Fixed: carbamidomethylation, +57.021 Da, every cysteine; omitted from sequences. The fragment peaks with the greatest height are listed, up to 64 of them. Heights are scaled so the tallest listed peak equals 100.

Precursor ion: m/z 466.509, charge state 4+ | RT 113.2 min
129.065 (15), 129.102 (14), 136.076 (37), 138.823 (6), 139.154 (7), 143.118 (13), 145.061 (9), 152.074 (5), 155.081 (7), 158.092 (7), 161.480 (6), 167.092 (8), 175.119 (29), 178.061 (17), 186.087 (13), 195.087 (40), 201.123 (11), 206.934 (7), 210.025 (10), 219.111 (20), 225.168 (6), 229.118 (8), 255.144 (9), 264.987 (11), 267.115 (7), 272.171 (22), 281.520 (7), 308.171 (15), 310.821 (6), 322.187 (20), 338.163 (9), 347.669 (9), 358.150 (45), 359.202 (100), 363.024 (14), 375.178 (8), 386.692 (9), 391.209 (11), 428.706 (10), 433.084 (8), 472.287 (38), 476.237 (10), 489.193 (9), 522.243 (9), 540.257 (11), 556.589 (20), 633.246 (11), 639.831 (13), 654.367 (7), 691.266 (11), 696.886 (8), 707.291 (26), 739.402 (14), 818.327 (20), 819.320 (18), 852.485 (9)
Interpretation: ALHSMPGKEVLDLISPR (0.99)
PTMs: none; Explained intensity: 34%; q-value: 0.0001; Measured neutral mass: 1862.007 Da; Order not fixed by the main ion series: A1-H3, S4-M5, P6-G7, K8-E9, V10-D12
Marked peaks: 158.092 y1-NH3 | 175.119 y1 | 255.144 y2-NH3 | 272.171 y2 | 322.187 b3 | 347.669 b7++ | 359.202 y3 | 391.209 b4-H2O | 472.287 y4 | 476.237 b9++ | 522.243 b5-H2O | 540.257 b5 | 639.831 b12++

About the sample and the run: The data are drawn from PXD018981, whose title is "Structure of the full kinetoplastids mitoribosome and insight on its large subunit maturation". Organisms in this study: Leishmania tarentolae and Trypanosoma cruzi cruzi. Cleaved with trypsin. Tandem mass spectra were obtained on Q Exactive.